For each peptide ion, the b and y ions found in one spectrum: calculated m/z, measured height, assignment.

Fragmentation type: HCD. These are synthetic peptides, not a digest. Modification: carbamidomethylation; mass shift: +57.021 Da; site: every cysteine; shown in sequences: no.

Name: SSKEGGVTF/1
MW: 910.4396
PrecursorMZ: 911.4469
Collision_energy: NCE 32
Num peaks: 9
267.134 31 y2
303.166 25 b3
432.209 91 b4
489.230 33 b5
546.252 39 b6
609.288 30 y6
645.320 100 b7
737.383 25 y7
746.368 42 b8

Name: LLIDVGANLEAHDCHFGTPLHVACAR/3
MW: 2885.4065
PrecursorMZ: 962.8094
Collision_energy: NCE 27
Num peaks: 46
175.119 6 y1
227.175 99 b2
246.156 1 y2
340.259 10 b3
357.179 2 y6²⁺
406.187 4 y3
455.286 44 b4
462.248 8 y8²⁺
477.224 15 y4
554.355 15 b5
576.292 9 y5
611.376 4 b6
614.816 7 y11²⁺
682.413 2 b7
683.346 3 y12²⁺
713.351 10 y6
763.361 12 y13²⁺
796.456 3 b8
820.875 9 y14²⁺
826.435 1 y7
829.901 6 b15²⁺
889.404 14 y15²⁺
903.436 7 b16²⁺
909.540 4 b9
923.488 38 y8
924.923 22 y16²⁺
982.470 9 b18²⁺
989.444 19 y17²⁺
1024.536 5 y9
1045.986 14 y18²⁺
1081.557 20 y10
1087.539 3 b20²⁺
1103.007 20 y19²⁺
1138.526 18 y20²⁺
1156.068 1 b21²⁺
1167.037 100 y21²⁺
1205.602 2 b22²⁺
1216.571 24 y22²⁺
1228.625 9 y11
1246.679 2 b12
1274.084 39 y23²⁺
1330.626 21 y24²⁺
1361.706 4 b13
1365.684 2 y12
1525.715 5 y13
1777.801 2 y15

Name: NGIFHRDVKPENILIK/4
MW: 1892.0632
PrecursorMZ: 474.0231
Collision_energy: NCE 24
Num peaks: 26
147.113 15 y1
172.072 14 b2
187.144 2 y3²⁺
260.197 3 y2
285.156 13 b3
373.281 4 y3
413.755 7 y7²⁺
431.895 1 b11³⁺
432.224 1 b4
442.270 8 y11³⁺
486.365 1 y4
487.956 15 y12³⁺
507.604 4 b13³⁺
527.337 18 y9²⁺
534.291 3 b9²⁺
536.979 100 y13³⁺
545.298 7 b14³⁺
569.283 1 b5
574.674 41 y14³⁺
593.681 97 y15³⁺
647.339 2 b11²⁺
704.360 2 b12²⁺
760.902 7 b13²⁺
804.965 2 y13²⁺
817.444 8 b14²⁺
826.503 11 y7

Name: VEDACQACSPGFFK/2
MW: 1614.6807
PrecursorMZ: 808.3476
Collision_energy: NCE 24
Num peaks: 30
147.113 16 y1
229.118 44 b2
294.181 45 y2
344.145 53 b3
415.182 34 b4
441.250 8 y3
498.271 8 y4
521.245 1 y9²⁺
575.213 19 b5
595.324 100 y5
601.260 27 y10²⁺
636.779 7 y11²⁺
682.356 65 y6
694.292 13 y12²⁺
703.272 19 b6
758.813 11 y13²⁺
774.309 22 b7
842.387 83 y7
913.424 99 y8
934.339 12 b8
1021.371 12 b9
1041.482 61 y9
1118.424 1 b10
1175.446 3 b11
1201.513 60 y10
1272.550 21 y11
1322.514 8 b12
1387.577 44 y12
1469.582 5 b13
1516.620 3 y13

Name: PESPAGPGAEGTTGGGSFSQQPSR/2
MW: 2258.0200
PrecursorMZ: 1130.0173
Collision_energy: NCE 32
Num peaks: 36
175.119 7 y1
227.103 26 b2
262.151 3 y2
314.135 51 b3
359.204 83 y3
411.187 6 b4
482.225 23 b5
487.262 22 y4
539.246 21 b6
615.321 10 y5
636.299 3 b7
693.320 6 b8
702.353 19 y6
764.357 14 b9
849.421 10 y7
860.898 47 y18²⁺
889.409 40 y19²⁺
893.400 16 b10
924.927 6 y20²⁺
936.453 9 y8
973.454 100 y21²⁺
993.475 16 y9
1016.970 34 y22²⁺
1050.496 14 y10
1051.469 10 b12
1107.518 38 y11
1208.565 32 y12
1309.613 14 y13
1366.635 62 y14
1495.677 37 y15
1566.714 12 y16
1623.736 8 y17
1720.789 35 y18
1777.810 25 y19
1848.847 5 y20
1945.900 5 y21

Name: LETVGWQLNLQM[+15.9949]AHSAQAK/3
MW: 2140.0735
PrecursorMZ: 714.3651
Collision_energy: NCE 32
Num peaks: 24
147.113 12 y1
218.150 13 y2
243.134 100 b2
344.182 44 b3
346.208 6 y3
417.246 13 y4
494.237 5 y9²⁺
504.278 25 y5
607.801 20 y11²⁺
641.337 23 y6
664.343 38 y12²⁺
686.351 14 b6
712.374 32 y7
728.372 26 y13²⁺
821.412 18 y14²⁺
849.923 60 y15²⁺
859.409 23 y8
899.457 12 y16²⁺
949.981 11 y17²⁺
987.468 27 y9
1100.552 18 y10
1214.595 30 y11
1327.679 16 y12
1455.737 7 y13

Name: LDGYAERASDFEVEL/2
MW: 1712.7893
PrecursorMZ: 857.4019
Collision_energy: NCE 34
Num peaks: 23
132.102 14 y1
229.118 45 b2
261.145 8 y2
286.140 15 b3
360.213 3 y3
403.196 5 b7²⁺
539.744 6 b10²⁺
613.278 3 b11²⁺
649.283 2 b6
677.799 4 b12²⁺
805.384 9 b7
876.421 3 b8
963.453 6 b9
1065.521 2 y9
1078.480 60 b10
1194.564 2 y10
1225.548 23 b11
1265.601 7 y11
1354.591 100 b12
1453.659 11 b13
1485.686 3 y13
1582.702 3 b14
1600.713 2 y14

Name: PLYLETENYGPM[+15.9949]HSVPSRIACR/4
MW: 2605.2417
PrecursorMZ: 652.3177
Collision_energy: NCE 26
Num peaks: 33
175.119 6 y1
211.144 98 b2
338.190 2 y5²⁺
374.207 49 b3
430.232 10 y7²⁺
476.240 19 y12³⁺
479.766 4 y8²⁺
487.292 13 b4
495.247 30 y13³⁺
523.282 13 y9²⁺
549.601 15 y14³⁺
587.615 15 y15³⁺
591.812 20 y10²⁺
616.334 14 b5
630.630 6 y16³⁺
664.312 44 y17³⁺
665.329 17 y11²⁺
707.326 55 y18³⁺
713.856 27 y12²⁺
717.382 7 b6
734.361 5 b19³⁺
742.366 62 y13²⁺
745.021 51 y19³⁺
799.376 100 y20³⁺
823.898 16 y14²⁺
837.070 16 y21³⁺
846.424 6 b7
880.920 21 y15²⁺
945.441 10 y16²⁺
960.467 9 b8
995.965 15 y17²⁺
1060.486 11 y18²⁺
1117.028 3 y19²⁺

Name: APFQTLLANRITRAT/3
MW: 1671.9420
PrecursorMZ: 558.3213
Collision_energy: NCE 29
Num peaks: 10
120.066 11 y1
169.097 26 b2
316.166 7 b3
359.222 6 y6²⁺
444.224 6 b4
564.846 3 y10²⁺
615.370 61 y11²⁺
679.399 73 y12²⁺
752.933 100 y13²⁺
801.460 13 y14²⁺